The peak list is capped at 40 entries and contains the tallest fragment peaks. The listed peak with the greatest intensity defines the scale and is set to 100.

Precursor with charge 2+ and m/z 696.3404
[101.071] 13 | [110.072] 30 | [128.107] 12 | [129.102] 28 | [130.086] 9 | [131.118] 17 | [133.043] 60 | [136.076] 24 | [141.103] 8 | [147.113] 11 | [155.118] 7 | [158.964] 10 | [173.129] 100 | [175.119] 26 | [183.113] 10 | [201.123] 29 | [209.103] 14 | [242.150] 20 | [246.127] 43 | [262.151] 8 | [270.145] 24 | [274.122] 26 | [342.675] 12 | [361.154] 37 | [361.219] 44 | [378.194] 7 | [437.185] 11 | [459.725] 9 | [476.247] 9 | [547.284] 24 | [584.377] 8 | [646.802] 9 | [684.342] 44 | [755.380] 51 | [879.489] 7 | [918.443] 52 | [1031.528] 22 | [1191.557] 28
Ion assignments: Imm-H at 110.072; Imm-C(cam) at 133.043; Imm-Y at 136.076; a2 at 173.129; y1 at 175.119; b2-18 at 183.113; b2 at 201.123; AH internal at 209.103; C[Carbamidomethyl]L-28 internal at 246.127; y2 at 262.151; C[Carbamidomethyl]L internal at 274.122; y6^2 at 342.675; b3 at 361.154; y3 at 361.219; y7^2 at 378.194; C[Carbamidomethyl]LY internal at 437.185; y8^2 at 459.725; y4 at 476.247; y5 at 547.284; y6 at 684.342; y7 at 755.380; y8 at 918.443; y9 at 1031.528; y10 at 1191.557
Suggested sequence: TVC[Carbamidomethyl]LYAHADVSR (99%)
Modified residues: carbamidomethylation on C3
Molecular formula: C59H94N18O19S
Precursor error: -0.1 ppm
Explained intensity: 80%
Bond coverage: 10 of 11
Source protein: C-reactive protein (Crp, P48199)
Position in protein: 53-64
Protein's organism: Rattus norvegicus
Termini: one end was not made by the enzyme

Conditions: This sample is of Rattus norvegicus origin. Sample conditions: method: nanoLC-MS/MS, data-dependent acquisition, label-free. Protease for the digest: trypsin.